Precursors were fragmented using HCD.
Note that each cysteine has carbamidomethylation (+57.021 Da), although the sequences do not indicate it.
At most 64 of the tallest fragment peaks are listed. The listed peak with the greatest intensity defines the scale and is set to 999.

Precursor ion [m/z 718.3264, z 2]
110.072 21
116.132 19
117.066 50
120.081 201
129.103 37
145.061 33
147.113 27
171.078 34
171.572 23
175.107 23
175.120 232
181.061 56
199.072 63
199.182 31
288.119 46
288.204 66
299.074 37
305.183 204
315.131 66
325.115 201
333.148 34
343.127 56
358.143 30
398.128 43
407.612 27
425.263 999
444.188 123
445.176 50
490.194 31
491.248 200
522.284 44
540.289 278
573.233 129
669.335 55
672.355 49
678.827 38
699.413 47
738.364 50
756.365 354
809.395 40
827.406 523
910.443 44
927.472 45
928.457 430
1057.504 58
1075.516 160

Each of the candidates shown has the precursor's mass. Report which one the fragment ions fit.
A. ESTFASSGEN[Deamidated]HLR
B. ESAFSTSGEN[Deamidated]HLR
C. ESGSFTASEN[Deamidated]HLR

Candidate C. How many b and y ions does each candidate match? 5 for A, 6 for B and 9 for C.

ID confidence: confident, 99%
What each peak is: 110.072 immonium H; 117.066 SG-CO internal; 120.081 immonium F; 145.061 SG internal; 175.120 y1; 199.072 b2-H2O; 288.119 ASE internal; 288.204 y2; 343.127 b4-H2O; 425.263 y3; 490.194 b5-H2O; 522.284 y4-H2O; 540.289 y4; 669.335 y5; 738.364 y6-H2O; 756.365 y6; 809.395 y7-H2O; 827.406 y7; 910.443 y8-H2O; 928.457 y8; 1057.504 y9-H2O; 1075.516 y9